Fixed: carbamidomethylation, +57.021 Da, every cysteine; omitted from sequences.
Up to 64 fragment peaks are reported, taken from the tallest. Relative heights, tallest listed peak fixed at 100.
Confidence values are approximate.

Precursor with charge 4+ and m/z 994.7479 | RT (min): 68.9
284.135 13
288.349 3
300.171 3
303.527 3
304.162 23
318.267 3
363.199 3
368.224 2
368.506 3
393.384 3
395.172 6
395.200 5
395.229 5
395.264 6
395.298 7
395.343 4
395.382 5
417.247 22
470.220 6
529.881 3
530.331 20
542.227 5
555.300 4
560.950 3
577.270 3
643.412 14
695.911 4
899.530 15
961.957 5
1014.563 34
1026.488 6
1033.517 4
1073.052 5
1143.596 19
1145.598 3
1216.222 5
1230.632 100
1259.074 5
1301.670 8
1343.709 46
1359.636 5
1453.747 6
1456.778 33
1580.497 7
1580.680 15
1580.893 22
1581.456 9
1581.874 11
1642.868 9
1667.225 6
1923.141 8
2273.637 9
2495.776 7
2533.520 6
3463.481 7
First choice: VATTTTAIQHHSSEIDTEQPWWLLSEDQQLLIER
Estimated confidence: fairly confident
Modified residues: none; Calculated monoisotopic mass: 3974.9650 Da; Precursor error: -0.6 ppm; Cleavages seen: 12 of 33; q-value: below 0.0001; Measured neutral mass: 3974.962 Da; Order taken from the database: V1-E18, Q19-W21, E33-R34
Marked peaks:
284.135 13 ?
288.349 3 ?
300.171 3 internal-WL
303.527 3 ?
304.162 23 y2+
318.267 3 ?
363.199 3 ?
368.224 2 ?
368.506 3 ?
393.384 3 ?
395.172 6 ?
395.200 5 ?
395.229 5 ?
395.264 6 ?
395.298 7 ?
395.343 4 ?
395.382 5 ?
417.247 22 y3+
470.220 6 internal-PWW
529.881 3 ?
530.331 20 y4+
542.227 5 ?
555.300 4 ?
560.950 3 ?
577.270 3 ?
643.412 14 y5+
695.911 4 ?
899.530 15 y7+
961.957 5 b18++
1014.563 34 y8+
1026.488 6 b27+++
1033.517 4 ?
1073.052 5 ?
1143.596 19 y9+
1145.598 3 ?
1216.222 5 ?
1230.632 100 y10+
1259.074 5 ?
1301.670 8 ?
1343.709 46 y11+
1359.636 5 ?
1453.747 6 ?
1456.778 33 y12+
1580.497 7 ?
1580.680 15 ?
1580.893 22 ?
1581.456 9 ?
1581.874 11 ?
1642.868 9 y13+
1667.225 6 ?
1923.141 8 ?
2273.637 9 ?
2495.776 7 ?
2533.520 6 ?
3463.481 7 ?

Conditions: Material from Schistosoma mansoni was analysed. Sample details: material: esophageal fragment; time: adult, 45 days after mouse infection. Enzyme used for proteolysis: trypsin.